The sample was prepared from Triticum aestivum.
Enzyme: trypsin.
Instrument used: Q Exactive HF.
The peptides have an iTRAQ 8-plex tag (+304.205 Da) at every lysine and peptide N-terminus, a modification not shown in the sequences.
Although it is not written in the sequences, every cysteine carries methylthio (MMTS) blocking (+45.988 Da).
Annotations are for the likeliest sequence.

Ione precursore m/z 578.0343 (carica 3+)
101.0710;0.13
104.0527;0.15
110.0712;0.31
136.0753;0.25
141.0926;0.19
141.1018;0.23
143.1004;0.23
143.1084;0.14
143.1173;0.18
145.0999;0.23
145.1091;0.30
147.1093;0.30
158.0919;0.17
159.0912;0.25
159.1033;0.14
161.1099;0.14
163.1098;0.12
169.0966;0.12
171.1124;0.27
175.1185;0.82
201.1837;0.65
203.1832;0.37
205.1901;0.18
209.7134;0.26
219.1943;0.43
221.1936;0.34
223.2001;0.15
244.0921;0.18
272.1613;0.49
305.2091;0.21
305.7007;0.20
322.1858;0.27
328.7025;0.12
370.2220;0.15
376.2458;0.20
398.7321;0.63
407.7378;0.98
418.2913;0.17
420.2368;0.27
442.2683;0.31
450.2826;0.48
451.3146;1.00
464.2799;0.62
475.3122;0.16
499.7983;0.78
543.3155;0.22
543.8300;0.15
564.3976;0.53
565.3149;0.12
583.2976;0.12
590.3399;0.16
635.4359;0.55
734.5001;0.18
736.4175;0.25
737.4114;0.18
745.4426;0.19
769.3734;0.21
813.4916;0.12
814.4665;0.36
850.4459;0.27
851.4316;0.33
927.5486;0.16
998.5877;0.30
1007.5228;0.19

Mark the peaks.
y1 +K 451.31, y2 +L 564.40, y3 +A 635.44, y4 +V 734.50, b1 +H 442.27, b2 +T 543.32, b2 2+ 272.16, b3 2+ +I 328.70, b5 +TG 814.47, b5 2+ 407.74, b6 +L 927.55, b6 2+ 464.28, b7 +A 998.59, b7 2+ 499.80, b4-H2O 2+ 370.22, b5-H2O 2+ 398.73, int(GL-CO) 143.12, int(GL) 171.11, Imm-H 110.07, cleaved tag 305.21

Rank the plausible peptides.
HTITGLAVALK
Confidence: 99%

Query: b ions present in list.
b1, b2, b3, b5, b6 and b7.

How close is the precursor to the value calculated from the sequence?
The calculated m/z equals 578.0362; accordingly, the error equals -3.3 ppm.

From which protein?
Serine hydroxymethyltransferase (LOC123096060, A0A0C4BJE5), residues 328 to 338.